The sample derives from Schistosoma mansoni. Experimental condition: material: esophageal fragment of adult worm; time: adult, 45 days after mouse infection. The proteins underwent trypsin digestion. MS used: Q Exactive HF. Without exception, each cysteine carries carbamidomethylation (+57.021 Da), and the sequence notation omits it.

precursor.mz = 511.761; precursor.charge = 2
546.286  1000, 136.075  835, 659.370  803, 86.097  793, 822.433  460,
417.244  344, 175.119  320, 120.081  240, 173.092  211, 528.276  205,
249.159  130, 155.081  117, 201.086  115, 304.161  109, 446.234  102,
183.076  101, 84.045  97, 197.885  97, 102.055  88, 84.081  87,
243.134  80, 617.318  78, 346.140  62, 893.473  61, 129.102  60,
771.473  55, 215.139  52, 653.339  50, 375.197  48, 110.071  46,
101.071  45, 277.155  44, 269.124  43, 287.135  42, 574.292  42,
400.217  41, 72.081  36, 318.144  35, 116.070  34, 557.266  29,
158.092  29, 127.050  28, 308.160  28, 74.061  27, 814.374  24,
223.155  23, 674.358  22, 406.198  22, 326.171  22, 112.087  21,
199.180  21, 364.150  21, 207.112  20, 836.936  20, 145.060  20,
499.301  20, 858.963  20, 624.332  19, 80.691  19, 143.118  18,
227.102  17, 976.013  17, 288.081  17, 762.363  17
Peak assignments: 175.12 y1; 304.16 y2; 417.24 y3; 546.29 y4; 659.37 y5; 822.43 y6; 893.47 y7; 201.09 b2; 364.15 b3; 158.09 y1-NH3; 287.14 y2-NH3; 400.22 y3-NH3; 528.28 y4-H2O; 183.08 b2-H2O; 346.14 b3-H2O; 102.06 a1; 173.09 a2; 215.14 int. LE-CO; 243.13 int. LE; 249.16 int. YL-CO; 277.16 int. YL; 406.20 int. YLE; 84.05 imm. E-H2O; 86.10 imm. L/I; 112.09 imm. R-NH3; 136.08 imm. Y
Top hit: EAYLEIER
Confidence: confident, 99%
Other contenders: none
Share of listed intensity explained: 79%
Protein: NADH dehydrogenase [ubiquinone] 1 beta subcomplex subunit 11, mitochondrial (G4LZR0)
Protein's organism: Schistosoma mansoni
Order not shown by the fragments: none